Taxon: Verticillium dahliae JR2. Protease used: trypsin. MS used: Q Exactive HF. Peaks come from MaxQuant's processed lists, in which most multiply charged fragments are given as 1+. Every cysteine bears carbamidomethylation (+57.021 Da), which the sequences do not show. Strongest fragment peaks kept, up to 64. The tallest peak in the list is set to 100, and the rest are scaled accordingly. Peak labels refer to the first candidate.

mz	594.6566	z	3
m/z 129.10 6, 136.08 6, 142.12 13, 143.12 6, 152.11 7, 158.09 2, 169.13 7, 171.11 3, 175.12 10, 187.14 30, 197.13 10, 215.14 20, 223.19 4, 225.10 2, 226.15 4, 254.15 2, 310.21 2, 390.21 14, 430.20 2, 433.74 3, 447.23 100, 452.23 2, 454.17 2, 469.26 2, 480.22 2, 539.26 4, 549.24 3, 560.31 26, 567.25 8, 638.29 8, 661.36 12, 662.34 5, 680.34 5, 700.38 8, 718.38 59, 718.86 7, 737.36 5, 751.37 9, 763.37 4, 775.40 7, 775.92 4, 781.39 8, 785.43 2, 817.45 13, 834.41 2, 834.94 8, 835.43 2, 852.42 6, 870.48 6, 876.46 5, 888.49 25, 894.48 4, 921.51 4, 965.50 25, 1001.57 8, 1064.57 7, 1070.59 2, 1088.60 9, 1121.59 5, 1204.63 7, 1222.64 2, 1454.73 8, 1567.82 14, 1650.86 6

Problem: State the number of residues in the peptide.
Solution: Residue count: 19.

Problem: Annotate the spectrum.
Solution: 143.12 = internal-LG-CO, 158.09 = y1-NH3, 171.11 = internal-LG, 175.12 = y1, 187.14 = a2, 197.13 = b2-H2O, 215.14 = b2, 225.10 = internal-HS, 310.21 = b3-H2O, 390.21 = y4, 430.20 = y5-NH3, 447.23 = y5, 560.31 = y6, 661.36 = y7, 662.34 = y14-NH3 2+, 700.38 = y8-H2O, 718.38 = y8, 718.86 = y16-H2O 2+, 763.37 = b8-H2O, 775.40 = y17-H2O 2+, 781.39 = b8, 817.45 = y9, 834.94 = y18 2+, 870.48 = y10-H2O, 876.46 = b9-H2O, 888.49 = y10, 894.48 = b9, 965.50 = b10, 1001.57 = y11, 1064.57 = b11, 1070.59 = y12-H2O, 1088.60 = y12, 1121.59 = b12, 1204.63 = b13-H2O, 1222.64 = b13, 1454.73 = y16, 1567.82 = y17, 1650.86 = y18-H2O

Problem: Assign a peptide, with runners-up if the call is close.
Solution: LTLGGDHSIAVGTIGGSAR (0.99)

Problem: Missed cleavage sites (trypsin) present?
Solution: No missed cleavages.

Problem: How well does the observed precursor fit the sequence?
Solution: A theoretical m/z of 594.6550 puts the error at +2.7 ppm.